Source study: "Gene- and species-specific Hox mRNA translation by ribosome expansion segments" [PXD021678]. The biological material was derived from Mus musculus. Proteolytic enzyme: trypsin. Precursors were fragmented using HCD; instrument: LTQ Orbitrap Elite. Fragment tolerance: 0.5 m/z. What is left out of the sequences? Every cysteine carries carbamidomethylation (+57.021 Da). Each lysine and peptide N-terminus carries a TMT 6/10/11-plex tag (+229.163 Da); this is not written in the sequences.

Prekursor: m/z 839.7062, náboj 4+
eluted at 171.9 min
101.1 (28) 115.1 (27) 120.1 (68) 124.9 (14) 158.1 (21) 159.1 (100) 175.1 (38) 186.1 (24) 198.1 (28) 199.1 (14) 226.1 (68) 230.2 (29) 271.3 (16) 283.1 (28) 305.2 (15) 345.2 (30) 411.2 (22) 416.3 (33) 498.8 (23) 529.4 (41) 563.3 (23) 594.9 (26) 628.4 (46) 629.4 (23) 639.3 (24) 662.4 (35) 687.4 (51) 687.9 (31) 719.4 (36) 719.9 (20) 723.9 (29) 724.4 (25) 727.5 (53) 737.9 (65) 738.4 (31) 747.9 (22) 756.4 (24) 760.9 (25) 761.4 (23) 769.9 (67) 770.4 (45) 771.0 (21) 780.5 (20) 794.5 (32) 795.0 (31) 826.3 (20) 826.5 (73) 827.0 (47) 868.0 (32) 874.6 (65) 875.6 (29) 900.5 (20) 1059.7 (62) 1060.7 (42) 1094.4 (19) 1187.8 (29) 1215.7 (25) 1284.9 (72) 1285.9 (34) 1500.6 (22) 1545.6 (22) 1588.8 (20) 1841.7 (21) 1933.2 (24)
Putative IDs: {"M(+15.99)FDKQQANTIFWSPQGQFVVLAGLR": "99%"}
Calculated mass: 3354.7953 Da; Cleavages seen: 16 of 24; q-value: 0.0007; From protein: Eukaryotic translation initiation factor 3 subunit B (Eif3b, Q8JZQ9); Order not shown by the fragments: M1-D3, Q5-A7, F11-S13, G16-Q17, G23-L24
Assigned peaks:
159.1	imm. W
826.5	b10^2
1284.9	y12
120.1	imm. F
769.9	b9^2
874.6	y8
1059.7	y10
727.5	y7
628.4	y6
1060.7	y10+i
529.4	y5
175.1	y1
719.4	b8^2
662.4	b7^2
1285.9	y12+i
416.3	y4
345.2	y3
875.6	y8+i
1187.8	y11
639.3	b3
498.8	b4^2
629.4	y6+i
158.1	y1-NH3